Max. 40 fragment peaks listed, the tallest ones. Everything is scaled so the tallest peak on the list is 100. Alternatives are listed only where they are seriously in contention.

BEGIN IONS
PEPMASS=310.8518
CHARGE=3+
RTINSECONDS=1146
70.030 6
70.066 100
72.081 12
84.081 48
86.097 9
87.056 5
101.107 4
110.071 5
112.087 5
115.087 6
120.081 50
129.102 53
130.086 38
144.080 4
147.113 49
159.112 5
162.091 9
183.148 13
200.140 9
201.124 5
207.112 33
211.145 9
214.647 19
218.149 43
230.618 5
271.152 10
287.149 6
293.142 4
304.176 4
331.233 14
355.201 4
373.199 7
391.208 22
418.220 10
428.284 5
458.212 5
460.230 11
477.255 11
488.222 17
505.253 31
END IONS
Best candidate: KKMDIPAK
How sure: favoured, 75%
Alternatives: KKMDPIAK [outside chance, 5%]
Assigned peaks (first sequence): 70.066 (immonium P), 129.102 (b2 2+), 147.113 (y1), 84.081 (immonium K-NH3), 218.149 (y2), 130.086 (y1-NH3), 214.647 (y4 2+), 183.148 (int IP-CO), 86.097 (immonium L/I), 200.140 (y2-H2O), 211.145 (int IP), 428.284 (y4), 201.124 (y2-NH3), 101.107 (a1)

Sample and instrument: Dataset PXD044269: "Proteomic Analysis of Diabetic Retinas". Material from Mus musculus was analysed. Experimental condition: strain: C57BL/6J; material: retina; extract: global proteome (no glycan enrichment). The proteins were cleaved with trypsin. Mass spectrometer: LTQ Orbitrap Velos. Fragmentation method: HCD.